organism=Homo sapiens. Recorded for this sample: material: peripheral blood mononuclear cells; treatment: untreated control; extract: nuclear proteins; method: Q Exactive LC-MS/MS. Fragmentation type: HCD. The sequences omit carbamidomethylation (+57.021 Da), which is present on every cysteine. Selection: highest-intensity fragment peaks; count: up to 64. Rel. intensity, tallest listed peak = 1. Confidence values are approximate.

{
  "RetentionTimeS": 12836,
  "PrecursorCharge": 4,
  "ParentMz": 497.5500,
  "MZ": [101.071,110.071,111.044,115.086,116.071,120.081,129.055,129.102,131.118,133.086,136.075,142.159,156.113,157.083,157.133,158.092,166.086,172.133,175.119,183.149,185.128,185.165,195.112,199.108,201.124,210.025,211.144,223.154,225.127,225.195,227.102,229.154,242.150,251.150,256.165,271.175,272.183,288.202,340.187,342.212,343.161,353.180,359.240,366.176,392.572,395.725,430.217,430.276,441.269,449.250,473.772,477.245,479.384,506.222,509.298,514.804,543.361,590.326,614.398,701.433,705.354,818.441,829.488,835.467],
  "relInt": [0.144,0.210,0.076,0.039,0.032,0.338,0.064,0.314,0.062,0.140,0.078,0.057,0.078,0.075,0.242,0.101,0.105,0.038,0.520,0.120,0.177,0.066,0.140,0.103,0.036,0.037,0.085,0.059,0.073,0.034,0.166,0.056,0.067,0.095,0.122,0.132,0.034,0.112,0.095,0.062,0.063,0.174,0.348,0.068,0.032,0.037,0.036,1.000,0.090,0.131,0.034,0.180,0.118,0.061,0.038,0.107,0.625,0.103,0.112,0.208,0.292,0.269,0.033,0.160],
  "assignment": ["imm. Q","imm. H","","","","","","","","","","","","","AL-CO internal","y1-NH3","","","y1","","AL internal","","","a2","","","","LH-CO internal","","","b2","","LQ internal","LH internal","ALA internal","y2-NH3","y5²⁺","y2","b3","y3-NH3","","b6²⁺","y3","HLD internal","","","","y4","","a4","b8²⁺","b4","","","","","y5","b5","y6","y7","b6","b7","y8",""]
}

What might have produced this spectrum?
{"PELHLDIKVLQSALAAIR": 0.99}

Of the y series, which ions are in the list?
y1, y2, y3, y4, y5, y6, y7 and y8.

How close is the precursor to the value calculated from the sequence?
Error in ppm: +4.2 (calculated m/z 497.5479).

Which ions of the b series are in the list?
b2, b3, b4, b5, b6, b7 and b8.